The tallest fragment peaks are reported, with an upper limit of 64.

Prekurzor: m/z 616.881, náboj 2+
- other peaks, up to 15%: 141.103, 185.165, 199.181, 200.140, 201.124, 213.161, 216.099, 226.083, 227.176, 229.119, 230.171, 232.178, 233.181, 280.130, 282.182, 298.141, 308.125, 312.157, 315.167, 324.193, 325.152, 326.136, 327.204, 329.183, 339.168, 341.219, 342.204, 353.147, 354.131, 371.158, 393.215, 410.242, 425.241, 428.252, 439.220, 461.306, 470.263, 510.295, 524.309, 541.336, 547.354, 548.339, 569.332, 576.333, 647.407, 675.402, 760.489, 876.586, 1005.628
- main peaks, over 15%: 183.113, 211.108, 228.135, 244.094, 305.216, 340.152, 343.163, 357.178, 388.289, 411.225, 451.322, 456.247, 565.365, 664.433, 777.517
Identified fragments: internal VI-CO (185.17), a2 (200.14), internal EV-CO (201.12), b2-NH3 (211.11), internal VI (213.16), internal NE-CO (216.10), internal NE-H2O (226.08), b2 (228.14), internal EV (229.12), internal NE (244.09), whole tag (305.22), internal EVI-H2O (324.19), internal NEV-H2O (325.15), internal IVN (327.20), a3 (329.18), b3-H2O (339.17), b3-NH3 (340.15), internal EVI (342.20), internal NEV (343.16), b3 (357.18), a4 (428.25), b4-NH3 (439.22), y1 (451.32), b4 (456.25), a5 (541.34), y2-H2O (547.35), y2-NH3 (548.34), y2 (565.37), b5 (569.33), y3-NH3 (647.41), y3 (664.43), y4-NH3 (760.49), y4 (777.52), y5 (876.59), y6 (1005.63)
Candidates, best first:
1. LNEVIVNK[TMTpro], secure, 99%
Molecular formula: C49[13C]7H98N12[15N]2O16
Theoretical neutral mass: 1231.7461 Da
Matched intensity: 84%
Cleavages seen: 6 of 7
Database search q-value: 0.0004

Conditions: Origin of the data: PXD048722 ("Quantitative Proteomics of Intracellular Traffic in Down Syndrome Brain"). Source species: Mus musculus. Conditions of this sample: strain: Ts65Dn x B6C3F1 offspring; material: cerebral cortex synaptic fraction; extract: Triton-insoluble synaptic fraction. The protein sample was treated with trypsin for digestion. Data were collected on Orbitrap Fusion.